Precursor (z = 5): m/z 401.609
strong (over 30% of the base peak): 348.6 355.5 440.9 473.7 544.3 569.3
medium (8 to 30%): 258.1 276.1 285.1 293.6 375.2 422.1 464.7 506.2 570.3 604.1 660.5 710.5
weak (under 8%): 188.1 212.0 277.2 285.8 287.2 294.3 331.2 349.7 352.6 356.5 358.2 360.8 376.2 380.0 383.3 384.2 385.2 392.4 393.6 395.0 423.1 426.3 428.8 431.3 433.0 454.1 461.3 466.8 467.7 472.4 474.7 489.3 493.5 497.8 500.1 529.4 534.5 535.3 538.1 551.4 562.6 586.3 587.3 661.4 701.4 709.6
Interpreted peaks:
276.1	y2
375.2	y3
489.3	y4
586.3	y5
293.6	y5++
604.1	b10++
660.5	b11++
440.9	b11+++
473.7	b12+++
544.3	b14+++
258.1	y2-H2O
569.3	y5-NH3
506.2	b13+++ or a4
376.2	y3 13C
570.3	y5-NH3 13C
587.3	y5 13C
Best candidate: YLKEGEPDHHIVPNVEK
Estimated probability: 0.99
Mods: none; Formula: C90H138N24O28; Bonds covered: 6 of 16; Protein match: PDZ domain-containing protein 8 (Pdzd8, B9EJ80); Organism: Mus musculus

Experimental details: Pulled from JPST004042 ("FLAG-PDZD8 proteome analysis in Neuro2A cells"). Organism: Mus musculus. Sample conditions: strain: Neuro2A; material: cells; extract: anti-FLAG immunoprecipitate, SDS-PAGE separated. Digestion was done with trypsin. The instrument used was LTQ Orbitrap. The fragment scans are low resolution (about ±0.5 m/z).